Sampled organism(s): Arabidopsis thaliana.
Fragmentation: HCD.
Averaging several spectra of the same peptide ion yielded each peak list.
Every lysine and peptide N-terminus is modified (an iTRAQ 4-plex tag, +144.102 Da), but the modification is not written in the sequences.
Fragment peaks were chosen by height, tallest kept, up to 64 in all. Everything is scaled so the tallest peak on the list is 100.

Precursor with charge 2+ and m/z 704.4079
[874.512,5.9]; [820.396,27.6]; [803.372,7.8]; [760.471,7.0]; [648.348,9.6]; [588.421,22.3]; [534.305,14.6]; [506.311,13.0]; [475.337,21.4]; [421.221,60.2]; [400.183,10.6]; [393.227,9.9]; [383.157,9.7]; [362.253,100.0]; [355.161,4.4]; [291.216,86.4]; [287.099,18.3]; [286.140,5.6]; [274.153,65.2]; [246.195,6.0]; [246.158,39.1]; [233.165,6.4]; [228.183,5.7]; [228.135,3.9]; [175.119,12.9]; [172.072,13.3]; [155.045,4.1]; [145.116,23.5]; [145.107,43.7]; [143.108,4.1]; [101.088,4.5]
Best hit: EFLNGDLIAK
Probability: 99%
Theoretical neutral mass: 1406.8013 Da | Matched intensity: 88% | Backbone bonds with an ion: 8 of 9 | Taxon: Arabidopsis thaliana
Peak identities:
291.216 → y1
362.253 → y2
475.337 → y3
588.421 → y4
760.471 → y6
874.512 → y7
274.153 → b1
421.221 → b2
534.305 → b3
648.348 → b4
820.396 → b6
803.372 → b6-17
246.158 → a1
393.227 → a2
506.311 → a3
172.072 → int(NG)
228.135 → int(LN)
286.140 → int(GDL)
287.099 → int(NGD)
400.183 → int(LNGD)
145.107 → cleaved tag